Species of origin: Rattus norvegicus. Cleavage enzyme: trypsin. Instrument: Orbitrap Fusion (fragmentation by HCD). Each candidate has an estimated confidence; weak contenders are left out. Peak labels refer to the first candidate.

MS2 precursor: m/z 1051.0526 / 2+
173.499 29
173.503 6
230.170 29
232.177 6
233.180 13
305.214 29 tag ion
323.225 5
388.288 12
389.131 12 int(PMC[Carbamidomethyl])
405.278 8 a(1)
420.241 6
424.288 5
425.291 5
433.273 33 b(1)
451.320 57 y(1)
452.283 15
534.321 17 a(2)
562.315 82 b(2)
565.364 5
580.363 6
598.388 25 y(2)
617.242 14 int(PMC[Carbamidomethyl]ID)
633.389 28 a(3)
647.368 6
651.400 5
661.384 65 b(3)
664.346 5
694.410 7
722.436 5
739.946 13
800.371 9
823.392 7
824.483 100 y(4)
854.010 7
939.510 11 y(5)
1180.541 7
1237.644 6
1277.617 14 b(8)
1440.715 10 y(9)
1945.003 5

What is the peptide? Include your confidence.
1) [TMTpro]-QEVPMC[Carbamidomethyl]IDPEFK[TMTpro] [99%]

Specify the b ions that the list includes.
b1, b2, b3 and b8.

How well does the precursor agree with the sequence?
Calculation gives m/z 1051.0513, hence an error of +1.2 ppm.